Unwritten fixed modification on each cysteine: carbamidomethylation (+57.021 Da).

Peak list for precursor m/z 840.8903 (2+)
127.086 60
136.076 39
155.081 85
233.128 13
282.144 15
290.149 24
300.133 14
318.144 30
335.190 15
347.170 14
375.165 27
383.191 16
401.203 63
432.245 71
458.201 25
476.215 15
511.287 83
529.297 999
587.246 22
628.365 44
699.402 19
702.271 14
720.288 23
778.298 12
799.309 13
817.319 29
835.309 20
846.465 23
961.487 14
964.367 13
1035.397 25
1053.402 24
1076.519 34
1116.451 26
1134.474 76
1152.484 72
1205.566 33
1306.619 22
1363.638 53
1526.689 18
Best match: GPYGTEDDFAVPPSTK
Certainty: firm
Elemental formula: C75H109N17O27 | Calculated monoisotopic mass: 1679.7679 Da | Precursor error: -1.1 ppm | Neutral mass: 1679.766 Da | Order not fixed by the main ion series: G1-P2, S14-K16
Peak annotations: 127.086 is a2; 136.076 is Imm-Y; 155.081 is b2; 282.144 is PPS internal; 290.149 is a3; 300.133 is b3-H2O; 318.144 is b3; 335.190 is y3; 347.170 is a4; 375.165 is b4; 383.191 is PPST internal; 432.245 is y4; 458.201 is b5-H2O; 476.215 is b5; 511.287 is y5-H2O; 529.297 is y5; 587.246 is b6-H2O; 628.365 is y6; 699.402 is y7; 702.271 is b7-H2O; 720.288 is b7; 835.309 is b8; 846.465 is y8; 961.487 is y9; 964.367 is b9-H2O; 1035.397 is b10-H2O; 1053.402 is b10; 1076.519 is y10; 1134.474 is b11-H2O; 1152.484 is b11; 1205.566 is y11; 1306.619 is y12; 1363.638 is y13; 1526.689 is y14

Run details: This sample is of Homo sapiens origin. The protease here was trypsin. Precursors were fragmented using HCD.